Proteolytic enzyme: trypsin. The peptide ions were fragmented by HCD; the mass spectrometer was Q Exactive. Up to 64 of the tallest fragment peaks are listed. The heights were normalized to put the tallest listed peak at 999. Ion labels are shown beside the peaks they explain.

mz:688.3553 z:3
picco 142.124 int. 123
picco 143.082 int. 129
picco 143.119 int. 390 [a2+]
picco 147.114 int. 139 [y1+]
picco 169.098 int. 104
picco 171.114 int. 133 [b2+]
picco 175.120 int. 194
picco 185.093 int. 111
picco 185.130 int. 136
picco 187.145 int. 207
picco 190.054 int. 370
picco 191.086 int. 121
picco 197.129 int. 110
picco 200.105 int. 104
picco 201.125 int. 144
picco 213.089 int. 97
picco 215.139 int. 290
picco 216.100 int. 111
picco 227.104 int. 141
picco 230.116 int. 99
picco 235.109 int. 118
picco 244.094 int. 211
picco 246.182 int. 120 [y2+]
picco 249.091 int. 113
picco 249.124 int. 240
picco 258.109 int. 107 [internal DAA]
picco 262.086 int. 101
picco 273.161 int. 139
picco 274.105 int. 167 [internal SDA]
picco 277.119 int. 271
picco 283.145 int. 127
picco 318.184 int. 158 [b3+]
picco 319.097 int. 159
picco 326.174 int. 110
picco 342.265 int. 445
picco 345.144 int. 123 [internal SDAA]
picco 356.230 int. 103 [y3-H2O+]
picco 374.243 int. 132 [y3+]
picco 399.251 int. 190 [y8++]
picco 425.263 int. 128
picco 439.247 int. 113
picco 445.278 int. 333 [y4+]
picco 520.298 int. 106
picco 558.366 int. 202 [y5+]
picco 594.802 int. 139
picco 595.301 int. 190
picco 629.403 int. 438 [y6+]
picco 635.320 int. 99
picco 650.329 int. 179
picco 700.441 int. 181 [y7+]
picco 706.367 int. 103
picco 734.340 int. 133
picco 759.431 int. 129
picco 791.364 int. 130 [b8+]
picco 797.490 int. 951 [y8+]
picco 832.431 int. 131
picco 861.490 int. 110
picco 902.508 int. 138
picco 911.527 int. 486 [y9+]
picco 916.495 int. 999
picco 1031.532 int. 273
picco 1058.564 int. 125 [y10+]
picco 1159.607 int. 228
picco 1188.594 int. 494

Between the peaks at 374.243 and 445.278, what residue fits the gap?
Gap: 71.035 | Match: alanine (A) | Residue mass: 71.037

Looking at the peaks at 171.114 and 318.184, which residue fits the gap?
Taking the difference yields 147.070, in agreement with phenylalanine (F), residue mass 147.068.

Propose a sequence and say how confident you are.
GLFESDAALTM[Oxidation]NPAALAQVK
Confidence: confident

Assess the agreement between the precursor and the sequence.
theoretical_mz=688.3541; error=+1.7 ppm.

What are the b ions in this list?
b2, b3 and b8.

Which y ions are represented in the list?
y1, y2, y3, y4, y5, y6, y7, y8, y9 and y10.

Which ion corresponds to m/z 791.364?
m/z 791.364 represents b8+, namely the first 8 residues (GLFESDAA), charge 1+.